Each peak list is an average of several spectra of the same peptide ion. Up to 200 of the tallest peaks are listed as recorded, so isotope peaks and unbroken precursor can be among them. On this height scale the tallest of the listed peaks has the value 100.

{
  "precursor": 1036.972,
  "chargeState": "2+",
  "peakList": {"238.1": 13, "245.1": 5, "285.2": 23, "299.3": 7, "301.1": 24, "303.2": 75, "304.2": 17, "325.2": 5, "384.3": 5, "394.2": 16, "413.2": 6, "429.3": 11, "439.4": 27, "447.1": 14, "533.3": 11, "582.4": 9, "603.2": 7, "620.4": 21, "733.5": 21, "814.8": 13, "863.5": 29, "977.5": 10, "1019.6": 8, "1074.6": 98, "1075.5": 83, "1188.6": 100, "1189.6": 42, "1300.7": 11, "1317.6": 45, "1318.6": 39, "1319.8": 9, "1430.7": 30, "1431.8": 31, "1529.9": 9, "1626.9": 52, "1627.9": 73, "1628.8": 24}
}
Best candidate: GSSSQPVLENPDELSDDQR
Chance of being right: 0.99
Not ruled out: none in contention
PTMs: none
Calculated mass: 2071.9294 Da
Explained intensity: 80%
Order not shown by the fragments: G1-Q5, D12-E13, Q18-R19
Ions assigned:
* 1188.6 = y10
* 1074.6 = y9
* 1075.5 = y9 M+1
* 303.2 = y2
* 1627.9 = a16
* 1626.9 = y14
* 1317.6 = y11
* 1189.6 = y10 M+1
* 1318.6 = y11 M+1
* 1431.8 = y12 M+1
* 1430.7 = y12
* 301.1 = b4-H2O
* 285.2 = y2-H2O
* 620.4 = y5
* 733.5 = y6
* 447.1 = b5
* 533.3 = y4
* 429.3 = b5-H2O
* 977.5 = y8
* 1529.9 = y13
* 603.2 = y5-NH3

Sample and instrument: Source species: Zea mays. Fragmented by HCD. Fragments were measured at unit resolution, so match them within 0.5 m/z.